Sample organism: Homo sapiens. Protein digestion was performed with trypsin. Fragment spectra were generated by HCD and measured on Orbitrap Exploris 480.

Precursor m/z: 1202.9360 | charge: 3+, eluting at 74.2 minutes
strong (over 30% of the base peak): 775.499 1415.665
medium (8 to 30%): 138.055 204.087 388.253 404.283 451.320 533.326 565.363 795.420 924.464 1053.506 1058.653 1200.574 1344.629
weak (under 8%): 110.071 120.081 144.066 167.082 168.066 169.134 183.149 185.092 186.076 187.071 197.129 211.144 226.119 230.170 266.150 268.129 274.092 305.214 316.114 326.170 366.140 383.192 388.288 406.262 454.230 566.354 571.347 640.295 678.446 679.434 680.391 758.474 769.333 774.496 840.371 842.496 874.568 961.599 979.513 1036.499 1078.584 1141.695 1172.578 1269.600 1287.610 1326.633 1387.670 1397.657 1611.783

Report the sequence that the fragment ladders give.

Neutral precursor mass: 3605.786 Da, from m/z 1202.9360 at charge 3+.

We read the y series from the C-terminus, starting from water plus a proton (19.018):
y1 451.320: +432.302 = K(+304.21)
y2 565.363: +114.043 = N
y3 678.446: +113.083 = L/I
y4 775.499: +97.053 = P
y5 874.568: +99.069 = V
y6 961.599: +87.031 = S
y7 1058.653: +97.054 = P
Last y ion to MH+: 2548.14 = a stretch of undetermined residues

b series, read from the N-terminus, beginning at a proton (1.007):
b1 404.283: +403.276 = V with the terminal +304.21
b2 533.326: +129.043 = E
b3 680.391: +147.065 = F
b4 795.420: +115.029 = D
b5 924.464: +129.044 = E
b6 1053.506: +129.042 = E
b7 1200.574: +147.068 = F
b8 1287.610: +87.036 = S
b9 1344.629: +57.019 = G
b10 1415.665: +71.036 = A
b12 1611.783: +196.118 = a mass that would fit P + V

Given the precursor mass, the b ion at 1611.783 and the y ion at 1058.653 break bonds that are 937.36 apart: a stretch of undetermined residues

From these steps alone: (+304.21)-VEFDEEFSGA[gap 196.118][gap 937.36]PSVPLNK(+304.21). I and L are not distinguished.

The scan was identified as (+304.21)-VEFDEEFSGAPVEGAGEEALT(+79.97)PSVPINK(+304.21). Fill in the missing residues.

PV weighs 196.121, for the gap of 196.118.
EGAGEEALT(+79.97) weighs 937.343, for the gap of 937.36.
Total: 3605.768 Da calculated, 3605.786 Da from the precursor.

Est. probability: 99%
Fragment ions:
775.499  y4
1415.665  b10
565.363  y2
1053.506  b6
1058.653  y7
451.320  y1
795.420  b4
1200.574  b7
1344.629  b9
404.283  b1
924.464  b5
388.253  y4(2+)
533.326  b2
1287.610  b8
1141.695  y8-98
169.134  internal PV-28
120.081  immonium F
305.214  cleaved tag
1387.670  a10
874.568  y5
680.391  b3
326.170  internal PVE
197.129  internal PV
678.446  y3
1397.657  b10-18
183.149  internal PI-28
167.082  internal PS-18
383.192  internal PVEG
366.140  internal ALT(+79.97)
185.092  internal PS
571.347  y8-98(2+)
454.230  internal PVEGA
226.119  internal GAP
187.071  internal EG
211.144  internal PI
1611.783  b12
961.599  y6
758.474  y4-17
1269.600  b8-18
316.114  internal GEE
1172.578  a7